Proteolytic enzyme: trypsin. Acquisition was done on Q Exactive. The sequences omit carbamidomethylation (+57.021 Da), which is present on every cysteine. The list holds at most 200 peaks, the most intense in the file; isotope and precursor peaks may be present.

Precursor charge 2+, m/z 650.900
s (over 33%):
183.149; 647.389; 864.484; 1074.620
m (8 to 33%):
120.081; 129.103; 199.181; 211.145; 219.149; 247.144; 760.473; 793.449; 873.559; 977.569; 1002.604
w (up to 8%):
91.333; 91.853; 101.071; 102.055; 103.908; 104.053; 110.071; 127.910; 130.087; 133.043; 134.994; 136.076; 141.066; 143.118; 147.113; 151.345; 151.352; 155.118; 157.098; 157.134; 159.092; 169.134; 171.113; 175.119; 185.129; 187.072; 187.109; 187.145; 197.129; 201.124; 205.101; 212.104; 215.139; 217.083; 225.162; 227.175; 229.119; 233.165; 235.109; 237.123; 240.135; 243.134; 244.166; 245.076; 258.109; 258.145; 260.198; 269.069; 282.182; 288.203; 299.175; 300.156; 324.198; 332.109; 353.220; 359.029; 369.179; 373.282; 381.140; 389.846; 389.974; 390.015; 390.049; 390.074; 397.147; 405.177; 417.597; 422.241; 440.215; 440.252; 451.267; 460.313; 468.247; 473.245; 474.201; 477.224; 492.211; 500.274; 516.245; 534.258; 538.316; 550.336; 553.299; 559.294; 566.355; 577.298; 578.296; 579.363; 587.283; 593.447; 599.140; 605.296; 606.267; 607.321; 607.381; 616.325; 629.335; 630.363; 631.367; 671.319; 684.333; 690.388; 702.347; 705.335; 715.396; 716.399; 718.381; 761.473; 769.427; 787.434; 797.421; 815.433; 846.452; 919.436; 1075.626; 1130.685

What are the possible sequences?
IIPIAGEFSLIK
Posterior probability: 99%

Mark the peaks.
102.055 (immonium E), 120.081 (immonium F), 129.103 (y1-H2O), 130.087 (y1-NH3), 147.113 (y1), 157.134 (IA-CO internal), 183.149 (IP-CO internal), 185.129 (IA internal), 187.072 (GE internal), 199.181 (a2), 201.124 (SL internal), 211.145 (IP internal), 227.175 (b2), 235.109 (FS internal), 258.109 (AGE internal), 260.198 (y2), 282.182 (PIA internal), 373.282 (y3), 405.177 (AGEF internal), 460.313 (y4), 468.247 (PIAGE internal), 607.381 (y5), 793.449 (y7), 864.484 (y8), 977.569 (y9), 1074.620 (y10), 1075.626 (y10 13C)
Probable co-eluting peptide: VFITDDEKELLPVYLR [z=3] - 175.119 (y1), 247.144 (b2), 288.203 (y2), 451.267 (y3), 550.336 (y4), 647.389 (y5), 760.473 (y6), 873.559 (y7), 1002.604 (y8)